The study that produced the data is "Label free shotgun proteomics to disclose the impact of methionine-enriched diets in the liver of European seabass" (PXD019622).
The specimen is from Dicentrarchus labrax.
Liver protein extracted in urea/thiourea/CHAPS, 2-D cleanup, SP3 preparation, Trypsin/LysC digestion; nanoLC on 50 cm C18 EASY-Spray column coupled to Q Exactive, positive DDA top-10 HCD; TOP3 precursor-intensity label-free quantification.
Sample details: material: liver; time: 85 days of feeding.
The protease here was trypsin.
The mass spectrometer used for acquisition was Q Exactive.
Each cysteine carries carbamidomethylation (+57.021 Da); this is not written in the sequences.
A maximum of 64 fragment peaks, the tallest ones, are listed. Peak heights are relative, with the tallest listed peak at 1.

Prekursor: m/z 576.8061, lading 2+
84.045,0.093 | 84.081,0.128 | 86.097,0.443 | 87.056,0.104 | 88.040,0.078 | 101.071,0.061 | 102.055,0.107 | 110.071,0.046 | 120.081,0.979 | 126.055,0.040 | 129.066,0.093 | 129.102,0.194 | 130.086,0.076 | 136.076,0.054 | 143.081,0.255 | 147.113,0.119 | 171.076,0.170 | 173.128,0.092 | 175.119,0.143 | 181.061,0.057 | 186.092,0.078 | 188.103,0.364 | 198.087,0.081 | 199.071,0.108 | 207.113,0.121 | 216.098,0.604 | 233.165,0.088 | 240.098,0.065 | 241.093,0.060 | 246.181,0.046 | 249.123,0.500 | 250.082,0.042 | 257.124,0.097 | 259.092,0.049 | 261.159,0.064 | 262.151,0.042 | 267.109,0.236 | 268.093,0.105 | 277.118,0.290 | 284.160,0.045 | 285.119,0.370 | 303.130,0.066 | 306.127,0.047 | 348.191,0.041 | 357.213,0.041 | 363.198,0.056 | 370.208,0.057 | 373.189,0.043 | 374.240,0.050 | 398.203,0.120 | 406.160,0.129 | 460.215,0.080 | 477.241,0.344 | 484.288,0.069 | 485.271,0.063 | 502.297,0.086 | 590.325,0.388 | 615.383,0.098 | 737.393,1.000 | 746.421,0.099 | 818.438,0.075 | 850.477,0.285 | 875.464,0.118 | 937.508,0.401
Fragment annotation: 86.097 is L/I immonium; 87.056 is a1; 120.081 is F immonium; 175.119 is y1; 188.103 is a2; 198.087 is b2-H2O; 199.071 is b2-NH3; 216.098 is b2; 233.165 is IF-CO internal; 261.159 is IF internal; 262.151 is y2; 285.119 is b3-H2O; 303.130 is b3; 348.191 is SIF internal; 363.198 is y3; 398.203 is b4-H2O; 460.215 is y4-NH3; 477.241 is y4; 590.325 is y5; 737.393 is y6; 850.477 is y7; 937.508 is y8
Ranking:
* NTSIFINTSR (prob. 99%)
Modified residues: none; Elemental formula: C49H81N15O17; Calculated monoisotopic mass: 1151.5935 Da; Error: +3.6 ppm; Bond coverage: 8 of 9; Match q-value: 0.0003; From protein: Glyoxylate reductase/hydroxypyruvate reductase (grhprb, A0A8C4IWT2); Residues: 267-276; Observed mass: 1151.598 Da